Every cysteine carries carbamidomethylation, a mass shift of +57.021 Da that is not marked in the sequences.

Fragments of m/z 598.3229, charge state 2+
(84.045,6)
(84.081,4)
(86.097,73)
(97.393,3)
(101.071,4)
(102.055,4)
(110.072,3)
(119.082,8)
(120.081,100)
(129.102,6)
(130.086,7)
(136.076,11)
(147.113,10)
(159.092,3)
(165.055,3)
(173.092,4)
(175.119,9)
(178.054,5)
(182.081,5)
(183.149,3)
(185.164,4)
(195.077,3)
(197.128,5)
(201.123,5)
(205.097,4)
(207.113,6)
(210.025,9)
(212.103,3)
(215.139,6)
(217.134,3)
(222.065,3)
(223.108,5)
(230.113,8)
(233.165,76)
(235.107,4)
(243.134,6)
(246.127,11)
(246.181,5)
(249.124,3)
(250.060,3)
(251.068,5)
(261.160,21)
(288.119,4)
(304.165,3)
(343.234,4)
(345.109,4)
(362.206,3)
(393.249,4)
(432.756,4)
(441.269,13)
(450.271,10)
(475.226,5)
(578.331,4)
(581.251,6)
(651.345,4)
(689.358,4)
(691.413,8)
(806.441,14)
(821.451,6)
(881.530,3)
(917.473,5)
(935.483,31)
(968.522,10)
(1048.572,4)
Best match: FLEDLQGFVK
Probability correct: 0.99
Elemental formula: C57H86N12O16 | Error: +2.3 ppm | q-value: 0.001 | Source protein: Complement component 1 Q subcomponent-binding protein, mitochondrial (PLOB_00011405, A0ABN8NFH8) | Protein's organism: Porites lobata | Precursor neutral mass: 1194.631 Da | Order not shown by the fragments: none
What each peak is: F immonium = 120.081, a2 = 233.165, L/I immonium = 86.097, y8 = 935.483, b2 = 261.160, y7 = 806.441, y1 = 147.113, y4 = 450.271, y6 = 691.413, y1-NH3 = 130.086, internal-LE-CO = 215.139, internal-LE = 243.134, y1-H2O = 129.102, E-H2O immonium = 84.045, y2 = 246.181, y8-H2O = 917.473, Q immonium = 101.071, K-NH3 immonium = 84.081, y5 = 578.331, y9 = 1048.572, y3 = 393.249, internal-GF = 205.097, E immonium = 102.055, internal-GFV = 304.165, a3 = 362.206

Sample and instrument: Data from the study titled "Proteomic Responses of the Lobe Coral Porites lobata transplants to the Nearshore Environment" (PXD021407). This one is from Porites lobata. Reciprocal transplant experiment with lobe coral colonies from a polluted nearshore site and a less polluted offshore site, testing whether the populations are locally adapted. Fragments of three colonies per population were back- or cross-transplanted for 30 days (4 origin-by-site treatments) and the coral host proteome was compared. Sample details: material: coral fragment; extract: host S9 post-mitochondrial protein fraction, tryptic digest. Proteolytic enzyme: trypsin. How were the spectra acquired? On Q Exactive, using HCD.